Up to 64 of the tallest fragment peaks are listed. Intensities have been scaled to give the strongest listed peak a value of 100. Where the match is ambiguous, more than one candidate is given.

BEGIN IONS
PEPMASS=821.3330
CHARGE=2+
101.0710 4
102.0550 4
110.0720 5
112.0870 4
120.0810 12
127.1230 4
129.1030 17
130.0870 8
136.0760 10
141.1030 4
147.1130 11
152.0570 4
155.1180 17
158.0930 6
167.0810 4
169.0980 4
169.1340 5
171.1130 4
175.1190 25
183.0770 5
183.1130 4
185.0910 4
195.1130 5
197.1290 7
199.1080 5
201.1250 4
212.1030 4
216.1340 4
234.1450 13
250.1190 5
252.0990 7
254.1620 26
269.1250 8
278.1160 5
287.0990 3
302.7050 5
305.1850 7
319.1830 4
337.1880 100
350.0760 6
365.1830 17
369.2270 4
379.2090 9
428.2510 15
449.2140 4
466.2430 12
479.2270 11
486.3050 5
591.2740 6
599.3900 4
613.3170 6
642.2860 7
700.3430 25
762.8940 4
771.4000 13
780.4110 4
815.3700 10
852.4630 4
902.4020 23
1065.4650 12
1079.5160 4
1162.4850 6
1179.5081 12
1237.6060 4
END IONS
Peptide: (pyro)-QAS(ph)INYSDSFSGFR, probability 99%
Chemical formula: C69H97N18O27P
Cleavages seen: 10 of 13
From protein: Transcription factor TamA (NCU05994, V5IKT2)
Protein positions: 28-41
Taxon: Neurospora crassa
Explained peaks: y6 700.3430, y1 175.1190, y8 902.4020, b4-H3PO4 365.1830, y9 1065.4650, immonium F 120.0810, y10 1179.5081, y4 466.2430, b5-H3PO4 479.2270, y7 815.3700, immonium Y 136.0760, y3 379.2090, b6-H3PO4 642.2860, b3-H3PO4 252.0990, y10-NH3 1162.4850, y1-NH3 158.0930, b3 350.0760, b2 183.0770, immonium R-NH3 112.0870, immonium Q 101.0710, y4-NH3 449.2140

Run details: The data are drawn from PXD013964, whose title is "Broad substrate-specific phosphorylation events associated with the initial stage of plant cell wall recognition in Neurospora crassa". Organism: Neurospora crassa. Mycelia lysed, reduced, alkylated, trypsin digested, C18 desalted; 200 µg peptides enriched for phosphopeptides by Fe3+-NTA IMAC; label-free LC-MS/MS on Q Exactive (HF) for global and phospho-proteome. The sample: strain: FGSC 2489; genotype: wild type; medium: Vogel's salts, pre-grown on 2% sucrose; treatment: glucomannodextrins; dose: 2 mM; time: 2 minute; extract: IMAC phosphopeptide enrichment. Peptides were generated by digestion with trypsin.